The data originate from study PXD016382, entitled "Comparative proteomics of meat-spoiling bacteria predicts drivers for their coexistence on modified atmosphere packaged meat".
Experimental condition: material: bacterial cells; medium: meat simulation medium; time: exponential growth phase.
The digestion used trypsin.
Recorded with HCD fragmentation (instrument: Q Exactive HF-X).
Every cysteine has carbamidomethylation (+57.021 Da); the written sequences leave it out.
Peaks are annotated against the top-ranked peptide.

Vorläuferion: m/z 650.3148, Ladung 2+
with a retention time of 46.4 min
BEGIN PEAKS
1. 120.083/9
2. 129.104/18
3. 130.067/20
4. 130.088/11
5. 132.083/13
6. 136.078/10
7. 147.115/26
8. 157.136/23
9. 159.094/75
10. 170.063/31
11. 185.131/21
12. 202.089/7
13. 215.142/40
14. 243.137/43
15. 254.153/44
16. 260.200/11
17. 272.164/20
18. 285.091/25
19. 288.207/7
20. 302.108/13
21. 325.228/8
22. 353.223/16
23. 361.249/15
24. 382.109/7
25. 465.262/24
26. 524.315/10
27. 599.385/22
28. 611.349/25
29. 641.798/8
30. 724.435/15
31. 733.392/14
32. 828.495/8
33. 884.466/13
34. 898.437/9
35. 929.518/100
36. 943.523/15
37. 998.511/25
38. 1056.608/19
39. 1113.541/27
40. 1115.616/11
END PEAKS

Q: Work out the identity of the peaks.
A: 147.12 is y1, 260.20 is y2, 361.25 is y3, 524.32 is y4, 611.35 is y5, 724.44 is y6, 884.47 is y7, 998.51 is y8, 1113.54 is y9, 129.10 is y1-H2O, 130.09 is y1-NH3, 641.80 is parent-NH3++, 136.08 is Imm-Y, 159.09 is Imm-W

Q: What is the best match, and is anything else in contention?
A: WDNCLSYTIK [confident, 99%]
Probably co-isolated: AISVPVGTETLGR, 2+, precursor 650.38. Ions: 185.13 is b2, 272.16 is b3, 733.39 is y7, 929.52 is y9, 1115.62 is y11